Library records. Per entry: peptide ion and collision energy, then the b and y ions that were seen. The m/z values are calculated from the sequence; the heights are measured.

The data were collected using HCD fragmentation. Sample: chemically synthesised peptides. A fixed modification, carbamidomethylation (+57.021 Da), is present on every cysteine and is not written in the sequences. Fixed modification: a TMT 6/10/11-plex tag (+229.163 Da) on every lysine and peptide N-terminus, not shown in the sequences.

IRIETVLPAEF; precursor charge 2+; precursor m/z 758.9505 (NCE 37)
166.086 [190] <y1>,
295.129 [100] <y2>,
343.254 [20] <b1>,
366.166 [50] <y3>,
421.768 [250] <b5++>,
463.219 [420] <y4>,
471.303 [530] <b6++>,
499.355 [50] <b2>,
527.845 [1000] <b7++>,
576.371 [450] <b8++>,
611.890 [470] <b9++>,
676.411 [240] <b10++>,
741.482 [120] <b4>,
842.530 [200] <b5>,
941.598 [660] <b6>,
1054.682 [910] <b7>,
1151.735 [20] <b8>,
1222.772 [130] <b9>,
1351.815 [50] <b10>

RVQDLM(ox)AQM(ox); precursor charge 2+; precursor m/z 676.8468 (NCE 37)
166.053 [340] <y1>,
294.112 [70] <y2>,
364.716 [1000] <b4++>,
365.149 [40] <y3>,
386.271 [100] <b1>,
421.258 [310] <b5++>,
485.340 [30] <b2>,
494.776 [460] <b6++>,
530.295 [140] <b7++>,
594.324 [150] <b8++>,
728.425 [690] <b4>,
841.509 [260] <b5>,
988.545 [80] <b6>,
1059.582 [60] <b7>,
1187.640 [20] <b8>

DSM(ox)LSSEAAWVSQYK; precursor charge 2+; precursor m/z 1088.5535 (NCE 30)
345.197 [640] <b1>,
376.276 [900] <y1>,
432.229 [190] <b2>,
539.339 [610] <y2>,
579.265 [200] <b3>,
667.398 [240] <y3>,
692.349 [170] <b4>,
754.430 [1000] <y4>,
779.381 [140] <b5>,
853.498 [540] <y5>,
995.455 [260] <b7>,
1039.577 [550] <y6>,
1066.492 [200] <b8>,
1110.615 [320] <y7>,
1137.530 [320] <b9>,
1181.652 [360] <y8>,
1310.694 [100] <y9>,
1323.609 [140] <b10>,
1397.726 [190] <y10>,
1484.758 [210] <y11>

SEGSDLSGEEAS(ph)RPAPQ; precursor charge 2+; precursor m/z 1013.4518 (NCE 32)
244.129 [440] <y2>,
317.202 [170] <b1>,
412.219 [170] <y4>,
446.245 [350] <b2>,
503.266 [60] <b3>,
568.320 [390] <y5>,
590.298 [90] <b4>,
705.325 [1000] <b5>,
807.846 [220] <b13++>,
818.409 [230] <b6>,
891.891 [200] <b15++>,
905.441 [150] <b7>,
962.463 [50] <b8>,
1091.505 [150] <b9>,
1220.548 [190] <b10>,
1321.578 [60] <y12>

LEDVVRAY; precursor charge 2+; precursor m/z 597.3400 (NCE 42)
182.081 [140] <y1>,
253.118 [80] <y2>,
343.254 [120] <b1>,
409.219 [60] <y3>,
471.285 [180] <b6++>,
472.297 [130] <b2>,
506.803 [20] <b7++>,
508.288 [50] <y4>,
587.324 [1000] <b3>,
607.356 [450] <y5>,
686.392 [520] <b4>,
722.383 [130] <y6>,
785.461 [170] <b5>,
851.426 [110] <y7>

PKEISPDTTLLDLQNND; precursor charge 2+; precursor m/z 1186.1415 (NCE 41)
248.088 [73] <y2>,
362.131 [55] <y3>,
490.189 [36] <y4>,
663.887 [546] <b8++>,
684.481 [327] <b2>,
714.411 [691] <b9++>,
770.953 [164] <b10++>,
813.523 [1000] <b3>,
827.495 [55] <b11++>,
885.008 [218] <b12++>,
926.608 [473] <b4>,
1013.640 [491] <b5>,
1225.719 [255] <b7>,
1326.767 [55] <b8>,
1427.815 [36] <b9>

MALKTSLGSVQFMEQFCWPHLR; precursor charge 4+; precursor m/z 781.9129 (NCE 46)
175.119 [270] <y1>,
288.203 [100] <y2>,
361.211 [90] <b1>,
425.262 [90] <y3>,
432.248 [120] <b2>,
451.799 [170] <b4++>,
502.322 [140] <b5++>,
522.315 [450] <y4>,
545.332 [110] <b3>,
545.838 [380] <b6++>,
602.380 [230] <b7++>,
630.891 [620] <b8++>,
674.407 [1000] <b9++>,
708.394 [170] <y5>,
723.941 [320] <b10++>,
787.971 [500] <b11++>,
861.505 [80] <b12++>,
868.425 [200] <y6>,
902.590 [60] <b4>,
1003.637 [50] <b5>,
1015.493 [150] <y7>,
1143.552 [90] <y8>,
1260.775 [60] <b8>,
1272.594 [70] <y9>,
1347.807 [30] <b9>,
1403.635 [50] <y10>,
1446.875 [30] <b10>

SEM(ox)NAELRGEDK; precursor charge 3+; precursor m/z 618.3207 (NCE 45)
317.202 [400] <b1>,
376.276 [1000] <y1>,
417.238 [90] <y5++>,
446.245 [550] <b2>,
473.780 [720] <y6++>,
491.303 [340] <y2>,
538.301 [30] <y7++>,
573.819 [60] <y8++>,
593.280 [90] <b3>,
620.345 [130] <y3>,
630.841 [160] <y9++>,
677.367 [760] <y4>,
778.360 [40] <b5>,
833.468 [10] <y5>,
907.403 [40] <b6>,
946.552 [10] <y6>

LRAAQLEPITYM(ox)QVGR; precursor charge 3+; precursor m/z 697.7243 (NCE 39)
175.119 [140] <y1>,
232.140 [80] <y2>,
250.181 [50] <b2++>,
285.700 [20] <b3++>,
321.218 [70] <b4++>,
331.209 [90] <y3>,
343.254 [40] <b1>,
385.248 [370] <b5++>,
441.790 [270] <b6++>,
459.267 [80] <y4>,
499.355 [10] <b2>,
506.311 [1000] <b7++>,
540.779 [10] <y9++>,
554.837 [470] <b8++>,
606.303 [30] <y5>,
611.379 [200] <b9++>,
641.430 [70] <b4>,
661.903 [180] <b10++>,
743.435 [40] <b11++>,
769.366 [30] <y6>,
769.488 [140] <b5>,
870.414 [70] <y7>,
882.572 [70] <b6>,
1011.615 [190] <b7>,
1080.551 [50] <y9>,
1221.752 [10] <b9>

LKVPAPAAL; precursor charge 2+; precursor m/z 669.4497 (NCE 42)
132.102 [62] <y1>,
203.139 [94] <y2>,
274.176 [31] <y3>,
343.254 [146] <b1>,
371.229 [229] <y4>,
442.266 [10] <y5>,
448.820 [94] <b4++>,
484.339 [1000] <b5++>,
532.865 [94] <b6++>,
539.319 [31] <y6>,
568.384 [323] <b7++>,
603.902 [52] <b8++>,
700.512 [302] <b2>,
799.581 [198] <b3>,
896.633 [21] <b4>,
967.670 [94] <b5>

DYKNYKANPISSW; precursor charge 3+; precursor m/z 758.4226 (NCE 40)
205.097 [731] <y1>,
292.129 [385] <y2>,
345.197 [654] <b1>,
379.161 [38] <y3>,
433.263 [77] <b3++>,
490.284 [154] <b4++>,
508.260 [115] <b2>,
571.816 [154] <b5++>,
750.445 [462] <b6++>,
785.963 [192] <b7++>,
842.985 [1000] <b8++>,
865.518 [77] <b3>,
891.511 [115] <b9++>,
948.053 [38] <b10++>,
979.561 [154] <b4>,
1142.625 [77] <b5>

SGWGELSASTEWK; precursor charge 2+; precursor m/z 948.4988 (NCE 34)
317.202 [440] <b1>,
374.224 [300] <b2>,
376.276 [980] <y1>,
560.303 [410] <b3>,
562.355 [1000] <y2>,
617.324 [220] <b4>,
691.398 [250] <y3>,
746.367 [820] <b5>,
792.445 [170] <y4>,
859.451 [450] <b6>,
879.477 [400] <y5>,
946.483 [260] <b7>,
950.514 [240] <y6>,
1017.520 [280] <b8>,
1037.547 [580] <y7>,
1104.552 [170] <b9>,
1150.631 [200] <y8>,
1279.673 [130] <y9>,
1334.643 [320] <b11>,
1520.722 [150] <b12>,
1579.795 [110] <y12>

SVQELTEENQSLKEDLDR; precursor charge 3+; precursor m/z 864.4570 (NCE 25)
175.119 [1000] <y1>,
290.146 [40] <y2>,
317.202 [110] <b1>,
403.230 [940] <y3>,
416.271 [130] <b2>,
502.782 [60] <y6++>,
518.257 [160] <y4>,
559.324 [50] <y7++>,
602.840 [100] <y8++>,
647.299 [50] <y5>,
666.870 [80] <y9++>,
673.372 [190] <b4>,
723.891 [370] <y10++>,
786.456 [130] <b5>,
788.412 [310] <y11++>,
852.934 [30] <y12++>,
887.504 [90] <b6>,
960.000 [190] <y14++>,
973.036 [90] <b13++>,
1004.557 [40] <y6>,
1016.546 [120] <b7>,
1024.521 [90] <y15++>,
1037.557 [150] <b14++>,
1088.550 [110] <y16++>,
1095.071 [790] <b15++>,
1204.673 [40] <y8>,
1209.126 [750] <b17++>